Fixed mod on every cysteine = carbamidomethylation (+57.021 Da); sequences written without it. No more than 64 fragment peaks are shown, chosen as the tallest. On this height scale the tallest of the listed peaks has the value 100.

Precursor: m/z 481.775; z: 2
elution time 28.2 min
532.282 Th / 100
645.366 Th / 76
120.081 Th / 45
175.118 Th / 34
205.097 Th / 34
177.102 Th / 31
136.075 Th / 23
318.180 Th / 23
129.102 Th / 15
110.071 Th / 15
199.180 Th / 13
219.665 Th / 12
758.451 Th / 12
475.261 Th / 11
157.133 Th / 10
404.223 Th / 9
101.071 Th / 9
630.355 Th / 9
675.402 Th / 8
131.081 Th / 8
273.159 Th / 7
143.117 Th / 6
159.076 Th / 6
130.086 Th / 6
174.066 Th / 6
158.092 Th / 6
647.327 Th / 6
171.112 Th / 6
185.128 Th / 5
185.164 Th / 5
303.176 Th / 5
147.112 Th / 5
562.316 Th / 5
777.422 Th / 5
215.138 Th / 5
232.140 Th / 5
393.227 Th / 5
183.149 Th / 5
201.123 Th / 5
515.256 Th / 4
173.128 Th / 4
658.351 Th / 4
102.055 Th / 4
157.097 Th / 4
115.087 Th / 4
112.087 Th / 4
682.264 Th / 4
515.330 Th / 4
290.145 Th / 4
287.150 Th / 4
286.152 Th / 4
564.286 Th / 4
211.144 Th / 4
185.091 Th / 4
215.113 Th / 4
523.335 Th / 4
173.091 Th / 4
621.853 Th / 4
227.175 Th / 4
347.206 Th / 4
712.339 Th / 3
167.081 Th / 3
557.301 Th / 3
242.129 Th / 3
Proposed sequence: GFIIGATAGR
How sure: 99%
Chemical formula: C43H71N13O12; Calculated mass: 961.5345 Da; Matched intensity: 63%; Cleavages seen: 8 of 9; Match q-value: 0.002; Measured neutral mass: 961.535 Da; Residues the ladder does not order: G1-F2
Fragment ions:
  112.087 Imm-R-NH3
  120.081 Imm-F
  143.117 int(IG-CO)
  158.092 y1-NH3
  171.112 int(IG)
  173.091 int(AT)
  175.118 y1
  177.102 a2
  199.180 int(II-CO)
  205.097 b2
  215.113 y2-NH3
  227.175 int(II)
  232.140 y2
  286.152 y3-NH3
  303.176 y3
  318.180 b3
  404.223 y4
  475.261 y5
  515.256 y6-NH3
  532.282 y6
  645.366 y7
  758.451 y8

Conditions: enzyme=trypsin.